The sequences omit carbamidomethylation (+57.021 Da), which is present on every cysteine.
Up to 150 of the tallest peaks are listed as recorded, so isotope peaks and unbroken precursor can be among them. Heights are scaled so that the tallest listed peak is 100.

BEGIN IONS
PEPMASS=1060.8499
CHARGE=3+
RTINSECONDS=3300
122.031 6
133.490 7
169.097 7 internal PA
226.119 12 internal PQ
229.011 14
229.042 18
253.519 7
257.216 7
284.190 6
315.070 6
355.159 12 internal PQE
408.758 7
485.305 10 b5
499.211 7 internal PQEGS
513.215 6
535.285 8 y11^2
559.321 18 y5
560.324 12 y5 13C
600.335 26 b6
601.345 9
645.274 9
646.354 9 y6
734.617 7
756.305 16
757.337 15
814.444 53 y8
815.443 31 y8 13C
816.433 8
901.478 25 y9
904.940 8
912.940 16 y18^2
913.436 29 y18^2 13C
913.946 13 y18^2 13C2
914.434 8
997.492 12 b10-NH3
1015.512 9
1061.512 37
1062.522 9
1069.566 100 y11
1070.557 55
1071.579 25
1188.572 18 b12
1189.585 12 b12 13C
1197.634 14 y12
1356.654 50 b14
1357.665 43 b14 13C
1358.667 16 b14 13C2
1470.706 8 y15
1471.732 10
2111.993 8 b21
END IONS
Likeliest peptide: KASVVDPSTESSPAPQEGSEQPASPASPLSSR (90%)
Calculated mass: 3179.5218 Da
Precursor error: +1.9 ppm
Share of listed intensity explained: 65%
Neutral mass: 3179.528 Da
Residues the ladder does not order: K1-V5, P7-S12, P13-A14, P15-E17, G18-E20, P22-A23, P25-A26, P28-R32

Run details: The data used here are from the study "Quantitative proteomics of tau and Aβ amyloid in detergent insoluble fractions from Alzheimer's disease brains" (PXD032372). The material is from Homo sapiens. The sample: material: frontal cortex; clinical group: Alzheimer's disease. enzyme=trypsin. Data were collected with HCD fragmentation on Orbitrap Eclipse.